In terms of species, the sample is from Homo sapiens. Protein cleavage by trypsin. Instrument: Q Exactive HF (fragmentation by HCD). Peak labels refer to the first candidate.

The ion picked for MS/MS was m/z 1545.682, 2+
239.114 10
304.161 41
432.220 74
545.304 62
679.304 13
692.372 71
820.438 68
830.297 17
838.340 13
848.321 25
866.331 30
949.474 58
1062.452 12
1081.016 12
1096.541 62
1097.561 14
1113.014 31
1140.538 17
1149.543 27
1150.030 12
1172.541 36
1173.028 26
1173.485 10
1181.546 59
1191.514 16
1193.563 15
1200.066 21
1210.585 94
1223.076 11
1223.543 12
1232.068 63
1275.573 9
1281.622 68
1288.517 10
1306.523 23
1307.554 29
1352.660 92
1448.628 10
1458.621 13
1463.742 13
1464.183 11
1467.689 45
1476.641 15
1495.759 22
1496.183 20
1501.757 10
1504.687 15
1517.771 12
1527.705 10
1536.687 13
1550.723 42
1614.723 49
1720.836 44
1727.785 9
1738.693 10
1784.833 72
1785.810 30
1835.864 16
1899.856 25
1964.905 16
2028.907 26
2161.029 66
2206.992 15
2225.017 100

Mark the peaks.
internal TH 239.114
y2 304.161
y3 432.220
y4 545.304
y5 692.372
y6 820.438
a7 838.340
b7-H2O 848.321
b7 866.331
y7 949.474
b9 1062.452
y19-CH4SO^2 1081.016
y8 1096.541
y19^2 1113.014
y20-CH4SO^2 1149.543
y20-H2O^2 1172.541
y20-NH3^2 1173.028
b10-H2O 1173.485
y20^2 1181.546
y9-NH3 1193.563
y21-CH4SO^2 1200.066
y9 1210.585
y21-NH3^2 1223.543
y21^2 1232.068
y10 1281.622
b11-H2O 1288.517
b11 1306.523
y22^2 1307.554
y11 1352.660
a13 1448.628
b25^2 1458.621
y12 1467.689
b13 1476.641
y13-CH4SO 1550.723
y13 1614.723
y15-CH4SO 1720.836
b15 1738.693
y15 1784.833
y16-CH4SO 1835.864
y16 1899.856
y17-CH4SO 1964.905
y17 2028.907
y19-CH4SO 2161.029
y19-H2O 2206.992
y19 2225.017

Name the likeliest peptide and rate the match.
FTLDC[Trioxidation]THPVEDGIM[Oxidation]DAANFEQFLQER
Est. probability: 85%

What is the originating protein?
Large ribosomal subunit protein eL22 (RPL22, P35268), residues 21 to 46.